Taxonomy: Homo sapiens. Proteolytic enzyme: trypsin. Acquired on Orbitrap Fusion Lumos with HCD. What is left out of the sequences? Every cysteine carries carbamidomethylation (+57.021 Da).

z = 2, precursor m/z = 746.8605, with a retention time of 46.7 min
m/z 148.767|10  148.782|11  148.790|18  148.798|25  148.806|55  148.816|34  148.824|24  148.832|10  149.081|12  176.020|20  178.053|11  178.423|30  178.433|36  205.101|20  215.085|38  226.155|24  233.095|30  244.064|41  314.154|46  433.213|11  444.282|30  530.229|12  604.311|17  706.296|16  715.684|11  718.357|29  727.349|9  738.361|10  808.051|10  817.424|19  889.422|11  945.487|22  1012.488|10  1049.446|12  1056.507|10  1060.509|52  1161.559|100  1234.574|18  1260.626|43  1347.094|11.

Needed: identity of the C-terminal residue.
The residue is serine (S).

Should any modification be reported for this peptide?
Negative.

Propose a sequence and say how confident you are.
1) MTVTDQVNCPKLS 99%

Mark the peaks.
a2	205.101
b2-H2O	215.085
PK internal	226.155
b2	233.095
b3-H2O	314.154
b4	433.213
y4	444.282
b5-H2O	530.229
y5	604.311
y6	718.357
y7	817.424
y8	945.487
b9	1049.446
y9	1060.509
y10	1161.559
y11	1260.626

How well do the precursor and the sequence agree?
The computed m/z is 746.8604; the error is therefore +0.2 ppm.

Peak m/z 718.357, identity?
m/z 718.357 is assigned as y6, that is, the last 6 residues (NCPKLS), charge 1+.